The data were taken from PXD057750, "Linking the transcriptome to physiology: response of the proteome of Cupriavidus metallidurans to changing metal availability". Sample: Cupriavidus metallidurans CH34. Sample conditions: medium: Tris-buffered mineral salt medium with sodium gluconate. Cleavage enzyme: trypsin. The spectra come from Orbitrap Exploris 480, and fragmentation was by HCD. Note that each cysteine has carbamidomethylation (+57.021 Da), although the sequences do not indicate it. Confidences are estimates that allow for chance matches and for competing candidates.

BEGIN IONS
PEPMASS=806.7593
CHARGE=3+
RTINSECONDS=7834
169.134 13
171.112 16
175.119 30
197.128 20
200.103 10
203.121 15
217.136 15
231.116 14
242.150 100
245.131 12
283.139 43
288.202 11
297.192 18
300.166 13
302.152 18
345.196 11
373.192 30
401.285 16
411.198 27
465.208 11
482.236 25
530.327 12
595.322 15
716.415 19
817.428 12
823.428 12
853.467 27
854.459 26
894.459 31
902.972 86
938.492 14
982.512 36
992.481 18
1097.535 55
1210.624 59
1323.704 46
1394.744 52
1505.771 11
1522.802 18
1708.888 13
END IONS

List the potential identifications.
GALMVAAPGQQALLDEHWEILR
Estimated confidence: very strong
Close rivals: none

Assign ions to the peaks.
* 171.112 = int. VA
* 175.119 = y(1)
* 200.103 = int. QA
* 203.121 = int. MV-CO
* 217.136 = int. LM-CO
* 231.116 = int. MV
* 242.150 = b(3)
* 245.131 = int. LM
* 283.139 = int. PGQ
* 288.202 = y(2)
* 302.152 = int. MVA
* 345.196 = a(4)
* 373.192 = b(4)
* 401.285 = y(3)
* 411.198 = int. PGQQ
* 482.236 = int. PGQQA
* 530.327 = y(4)
* 595.322 = int. PGQQAL
* 716.415 = y(5)
* 817.428 = y(13)-NH3(2+)
* 853.467 = y(6)
* 894.459 = y(15)-NH3(2+)
* 902.972 = y(15)(2+)
* 938.492 = y(16)(2+)
* 982.512 = y(7)
* 1097.535 = y(8)
* 1210.624 = y(9)
* 1323.704 = y(10)
* 1394.744 = y(11)
* 1505.771 = y(12)-NH3
* 1522.802 = y(12)

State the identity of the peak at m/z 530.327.
m/z 530.327: y(4), the last 4 residues (EILR), charge 1+.

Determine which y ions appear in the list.
y1, y2, y3, y4, y5, y6, y7, y8, y9, y10, y11, y12, y15 and y16.

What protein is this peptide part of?
FAD dependent oxidoreductase (Rmet_5086, Q1LD31), residues 92 to 113.